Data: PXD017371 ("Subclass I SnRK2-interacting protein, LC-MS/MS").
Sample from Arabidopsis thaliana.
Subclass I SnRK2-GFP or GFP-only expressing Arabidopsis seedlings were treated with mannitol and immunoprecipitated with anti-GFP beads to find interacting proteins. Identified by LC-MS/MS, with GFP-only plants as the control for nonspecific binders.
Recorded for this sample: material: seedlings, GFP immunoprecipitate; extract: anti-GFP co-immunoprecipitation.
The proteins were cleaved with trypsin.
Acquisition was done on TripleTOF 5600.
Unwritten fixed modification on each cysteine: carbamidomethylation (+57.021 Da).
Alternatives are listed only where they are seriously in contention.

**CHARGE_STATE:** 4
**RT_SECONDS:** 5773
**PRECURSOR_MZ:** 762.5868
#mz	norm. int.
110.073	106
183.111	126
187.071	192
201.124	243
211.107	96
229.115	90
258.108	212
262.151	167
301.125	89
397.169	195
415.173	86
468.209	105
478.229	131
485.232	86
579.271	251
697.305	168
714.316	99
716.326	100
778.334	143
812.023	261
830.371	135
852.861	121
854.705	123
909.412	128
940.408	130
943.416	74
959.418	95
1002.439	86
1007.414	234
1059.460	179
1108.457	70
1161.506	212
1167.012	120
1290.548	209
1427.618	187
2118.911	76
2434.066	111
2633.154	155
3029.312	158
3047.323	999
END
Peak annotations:
262.151	y2
478.229	y4
579.271	y5
716.326	y6
830.371	y7
959.418	y8
1161.506	y10
1290.548	y11
1427.618	y12
714.316	y12^2
852.861	y14^2
909.412	y15^2
1002.439	y17^2
1059.460	y18^2
1167.012	y20^2
778.334	y20^3
2434.066	y21
812.023	y21^3
854.705	y22^3
2633.154	y23
940.408	y25^3
229.115	b2
211.107	b2-18
397.169	b4-18
468.209	b5-18
697.305	b7-18
201.124	a2
3047.323	p
187.071	int. GE
258.108	int. GEA
415.173	int. NYH
110.073	immonium H
Putative peptide: EVGEAQTSQNGEINYHETTENHTSESR [99%]
Modifications: none | Elemental formula: C122H187N39O53 | Error: +1.5 ppm | Intensity explained: 86% | Bonds covered: 18 of 26 | Precursor neutral mass: 3046.318 Da | Order taken from the database: E1-V2, G3-E4, S8-Q9, G11-E12, N14-Y15, S24-E25, S26-R27